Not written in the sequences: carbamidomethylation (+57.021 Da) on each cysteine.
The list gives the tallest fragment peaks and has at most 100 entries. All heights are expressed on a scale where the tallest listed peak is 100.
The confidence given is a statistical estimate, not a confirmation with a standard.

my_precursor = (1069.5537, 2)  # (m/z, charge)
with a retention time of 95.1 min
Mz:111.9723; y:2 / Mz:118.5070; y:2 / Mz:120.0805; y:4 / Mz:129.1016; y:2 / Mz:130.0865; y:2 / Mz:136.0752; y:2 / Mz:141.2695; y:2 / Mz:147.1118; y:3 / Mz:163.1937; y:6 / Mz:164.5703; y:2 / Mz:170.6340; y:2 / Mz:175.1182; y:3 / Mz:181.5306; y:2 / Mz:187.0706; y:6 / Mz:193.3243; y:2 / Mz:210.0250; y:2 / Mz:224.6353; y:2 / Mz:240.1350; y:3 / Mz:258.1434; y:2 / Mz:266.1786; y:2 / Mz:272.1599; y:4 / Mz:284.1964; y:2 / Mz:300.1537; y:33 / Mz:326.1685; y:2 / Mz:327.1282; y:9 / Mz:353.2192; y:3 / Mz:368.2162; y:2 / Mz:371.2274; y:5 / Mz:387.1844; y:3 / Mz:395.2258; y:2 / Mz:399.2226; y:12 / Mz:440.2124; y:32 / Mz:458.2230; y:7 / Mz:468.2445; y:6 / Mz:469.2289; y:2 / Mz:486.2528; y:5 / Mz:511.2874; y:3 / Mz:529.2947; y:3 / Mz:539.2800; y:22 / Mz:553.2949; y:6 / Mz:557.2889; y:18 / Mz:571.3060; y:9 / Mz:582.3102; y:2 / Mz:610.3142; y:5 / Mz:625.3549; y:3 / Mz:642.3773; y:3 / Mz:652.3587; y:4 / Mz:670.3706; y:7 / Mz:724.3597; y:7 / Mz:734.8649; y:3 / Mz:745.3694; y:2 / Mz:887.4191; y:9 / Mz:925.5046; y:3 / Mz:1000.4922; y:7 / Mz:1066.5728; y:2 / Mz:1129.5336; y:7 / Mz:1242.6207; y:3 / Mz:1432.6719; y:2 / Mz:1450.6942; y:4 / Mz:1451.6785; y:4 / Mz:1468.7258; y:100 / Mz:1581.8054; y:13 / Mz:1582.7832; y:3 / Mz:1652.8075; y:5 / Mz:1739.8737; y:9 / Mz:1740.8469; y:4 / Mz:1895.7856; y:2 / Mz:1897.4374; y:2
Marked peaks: y1 +K at 147.1118, y3 +FT at 395.2258, y5 +SQ at 610.3142, y6 +N at 724.3597, y7 +Y at 887.4191, y8 +L at 1000.4922, y9 +E at 1129.5336, y10 +L at 1242.6207, y12 +PE at 1468.7258, y12++ at 734.8649, y13 +L at 1581.8054, y15 +SA at 1739.8737, b2 +DA at 187.0706, b3 +L at 300.1537, b4 +V at 399.2226, b5 +S at 486.2528, b6 +A at 557.2889, b7 +L at 670.3706, y1-H2O at 129.1016, y1-NH3 at 130.0865, b5-H2O at 468.2445, b6-H2O at 539.2800, b7-H2O at 652.3587, a3 at 272.1599, a4 at 371.2274, a6 at 529.2947, a7 at 642.3773, VSA-H2O internal at 240.1350, VSA internal at 258.1434, ALV internal at 284.1964, PELE internal at 469.2289, PELEL internal at 582.3102, PELELY internal at 745.3694, immonium F at 120.0805, immonium Y at 136.0752
Rank 1: DALVSALPELELYNSQFTK, almost certain
Mods: none; Elemental formula: C97H152N22O32; Precursor neutral mass: 2137.093 Da; Order taken from the database: D1-A2, P8-E9, S15-Q16, F17-T18

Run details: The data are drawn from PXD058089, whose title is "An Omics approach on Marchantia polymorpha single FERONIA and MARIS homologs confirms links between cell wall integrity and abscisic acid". In terms of species, the sample is from Marchantia polymorpha. Recorded for this sample: run type: fraction series; material: thallus with rhizoids; pooled conditions: Tak-1, Tak-2, Mpfer-1, Mpmri-1; extract: strong cation exchange fractionation; fraction: SCX fraction 5. Enzyme: trypsin. Spectra from Q Exactive Plus, fragmentation method HCD.